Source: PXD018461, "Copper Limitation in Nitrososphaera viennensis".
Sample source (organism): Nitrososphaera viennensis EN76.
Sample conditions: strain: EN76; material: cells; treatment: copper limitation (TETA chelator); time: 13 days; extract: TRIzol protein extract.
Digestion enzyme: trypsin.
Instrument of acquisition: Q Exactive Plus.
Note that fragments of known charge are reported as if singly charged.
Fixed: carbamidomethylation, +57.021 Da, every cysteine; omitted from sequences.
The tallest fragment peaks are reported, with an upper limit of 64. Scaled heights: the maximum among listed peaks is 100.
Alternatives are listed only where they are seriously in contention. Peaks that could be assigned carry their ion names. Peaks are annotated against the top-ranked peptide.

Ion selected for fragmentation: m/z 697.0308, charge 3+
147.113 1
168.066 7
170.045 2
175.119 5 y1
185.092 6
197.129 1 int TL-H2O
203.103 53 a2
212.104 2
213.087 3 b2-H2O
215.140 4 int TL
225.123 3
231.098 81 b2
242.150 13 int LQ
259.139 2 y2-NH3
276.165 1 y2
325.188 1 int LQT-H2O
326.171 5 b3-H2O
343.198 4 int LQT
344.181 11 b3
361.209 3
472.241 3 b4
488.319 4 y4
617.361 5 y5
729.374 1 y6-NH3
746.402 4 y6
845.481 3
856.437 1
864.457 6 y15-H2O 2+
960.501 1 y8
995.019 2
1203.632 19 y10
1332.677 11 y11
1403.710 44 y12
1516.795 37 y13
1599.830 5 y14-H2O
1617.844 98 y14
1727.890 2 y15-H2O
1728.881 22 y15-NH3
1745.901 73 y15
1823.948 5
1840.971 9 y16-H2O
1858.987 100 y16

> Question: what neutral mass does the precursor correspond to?
With 1.00728 as the proton mass, (m/z − 1.00728) × 3 = 2088.071 Da.

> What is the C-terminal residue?
It is arginine (R).

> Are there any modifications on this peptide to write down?
None.

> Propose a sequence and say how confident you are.
TELQTLAESRDVEELVTR (prob. 0.99)

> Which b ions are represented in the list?
b2, b3 and b4.

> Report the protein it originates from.
Archaeal A1A0-type ATP synthase, subunit C (atpC, A0A060HTY0), residues 28 to 45.